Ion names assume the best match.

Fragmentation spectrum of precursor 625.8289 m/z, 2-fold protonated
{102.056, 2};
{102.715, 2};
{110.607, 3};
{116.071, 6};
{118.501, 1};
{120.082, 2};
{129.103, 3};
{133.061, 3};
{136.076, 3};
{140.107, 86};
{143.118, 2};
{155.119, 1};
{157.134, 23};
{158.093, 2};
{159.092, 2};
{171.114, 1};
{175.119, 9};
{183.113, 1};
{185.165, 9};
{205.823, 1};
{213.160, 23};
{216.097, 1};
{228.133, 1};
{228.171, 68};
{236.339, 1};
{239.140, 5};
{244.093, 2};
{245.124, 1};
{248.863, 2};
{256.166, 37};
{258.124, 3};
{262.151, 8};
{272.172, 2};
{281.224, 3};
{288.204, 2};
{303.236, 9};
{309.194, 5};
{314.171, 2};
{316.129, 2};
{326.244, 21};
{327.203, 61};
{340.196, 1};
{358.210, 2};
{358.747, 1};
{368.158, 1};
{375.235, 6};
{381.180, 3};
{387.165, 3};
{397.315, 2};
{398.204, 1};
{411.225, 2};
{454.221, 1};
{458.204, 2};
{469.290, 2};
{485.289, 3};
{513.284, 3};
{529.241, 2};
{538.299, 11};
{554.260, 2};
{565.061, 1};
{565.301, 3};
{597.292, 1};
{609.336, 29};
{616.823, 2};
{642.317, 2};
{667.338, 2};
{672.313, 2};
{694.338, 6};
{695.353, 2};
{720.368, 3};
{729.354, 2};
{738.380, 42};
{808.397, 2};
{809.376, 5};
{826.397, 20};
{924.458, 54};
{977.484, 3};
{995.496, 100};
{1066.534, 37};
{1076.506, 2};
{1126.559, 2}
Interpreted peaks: {"y1": 175.119, "y2": 262.151, "y3": 375.235, "y4": 538.299, "y5": 609.336, "y6": 738.380, "y7": 924.458, "y8": 995.496, "y9": 1066.534, "b2": 256.166, "b3": 327.203, "b4": 513.284, "y1-NH3": 158.093, "y2-NH3": 245.124, "y3-NH3": 358.210, "y6-H2O": 720.368, "y7-NH3++": 454.221, "y8-H2O": 977.484, "b2-NH3": 239.140, "b3-H2O": 309.194, "b6-H2O": 695.353, "a1": 157.134, "a2": 228.171, "a4": 485.289, "prec-H2O++": 616.823, "internal AW": 258.124, "internal WE": 316.129, "internal AWE": 387.165, "internal AAWE": 458.204, "imm(E)": 102.056, "imm(Y)": 136.076, "imm(W)": 159.092}
Candidates, best first:
  K(prop)AAWEAYLSR, good, 90%
Molecular formula: C58H87N15O16
Calculated monoisotopic mass: 1249.6455 Da
Precursor mass error: -1.8 ppm
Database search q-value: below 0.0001
Taxon: Homo sapiens
Precursor neutral mass: 1249.643 Da

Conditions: The sample was obtained from Homo sapiens. Experimental condition: strain: U2OS; material: cells (histone gel bands from total extract). Protease: trypsin. Precursors were fragmented using HCD; instrument: Q Exactive HF.